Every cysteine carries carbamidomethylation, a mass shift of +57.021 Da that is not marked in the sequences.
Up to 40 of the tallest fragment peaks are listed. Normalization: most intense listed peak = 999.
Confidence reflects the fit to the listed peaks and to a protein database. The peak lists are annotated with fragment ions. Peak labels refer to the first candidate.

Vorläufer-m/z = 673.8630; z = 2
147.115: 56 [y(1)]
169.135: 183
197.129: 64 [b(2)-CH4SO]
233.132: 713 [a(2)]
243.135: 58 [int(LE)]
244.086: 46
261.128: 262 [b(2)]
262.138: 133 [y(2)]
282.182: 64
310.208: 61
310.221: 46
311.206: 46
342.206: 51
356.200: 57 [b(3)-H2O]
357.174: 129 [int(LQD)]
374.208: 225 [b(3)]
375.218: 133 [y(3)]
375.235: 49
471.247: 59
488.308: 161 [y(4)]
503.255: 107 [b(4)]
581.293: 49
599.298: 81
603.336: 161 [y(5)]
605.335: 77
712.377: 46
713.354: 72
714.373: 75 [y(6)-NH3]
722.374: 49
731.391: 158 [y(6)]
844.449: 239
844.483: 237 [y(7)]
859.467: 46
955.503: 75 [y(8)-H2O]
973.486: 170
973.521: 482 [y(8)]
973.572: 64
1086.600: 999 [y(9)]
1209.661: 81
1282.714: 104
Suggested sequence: M(+15.99)ILELQDLLDK, probability 99%
Precursor error: -3.6 ppm
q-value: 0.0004
Observed mass: 1345.711 Da

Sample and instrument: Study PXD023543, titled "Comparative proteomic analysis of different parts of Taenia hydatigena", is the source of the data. The sample under study is from Taenia hydatigena. Enzyme: trypsin. Instrument used: TripleTOF 5600.